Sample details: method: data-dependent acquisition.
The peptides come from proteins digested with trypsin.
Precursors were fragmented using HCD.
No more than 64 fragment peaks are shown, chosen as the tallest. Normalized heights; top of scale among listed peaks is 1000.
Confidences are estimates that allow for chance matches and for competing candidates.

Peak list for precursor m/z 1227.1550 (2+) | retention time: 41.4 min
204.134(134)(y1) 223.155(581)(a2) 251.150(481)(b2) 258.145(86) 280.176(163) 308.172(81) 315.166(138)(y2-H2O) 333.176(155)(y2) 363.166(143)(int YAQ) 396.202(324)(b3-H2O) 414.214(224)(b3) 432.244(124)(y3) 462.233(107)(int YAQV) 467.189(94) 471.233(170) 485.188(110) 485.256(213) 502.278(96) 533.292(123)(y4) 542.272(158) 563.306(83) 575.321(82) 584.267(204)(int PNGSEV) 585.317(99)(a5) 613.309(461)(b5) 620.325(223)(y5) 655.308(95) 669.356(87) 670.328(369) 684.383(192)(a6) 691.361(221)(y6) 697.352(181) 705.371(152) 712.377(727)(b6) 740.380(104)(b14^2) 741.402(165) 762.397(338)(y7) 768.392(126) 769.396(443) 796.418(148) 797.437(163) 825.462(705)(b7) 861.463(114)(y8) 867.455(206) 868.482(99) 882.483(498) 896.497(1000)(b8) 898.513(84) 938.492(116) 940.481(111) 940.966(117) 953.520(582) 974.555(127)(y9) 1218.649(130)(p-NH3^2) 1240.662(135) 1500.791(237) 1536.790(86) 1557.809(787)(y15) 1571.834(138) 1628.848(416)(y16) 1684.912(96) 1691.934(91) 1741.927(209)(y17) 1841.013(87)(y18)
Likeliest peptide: HIYAQVIAPNGSEVLVAASTVEK[Carbamidomethyl], 55% or HIYAQVIAPNGSEVLVAASTVE[Carbamidomethyl]K, 15%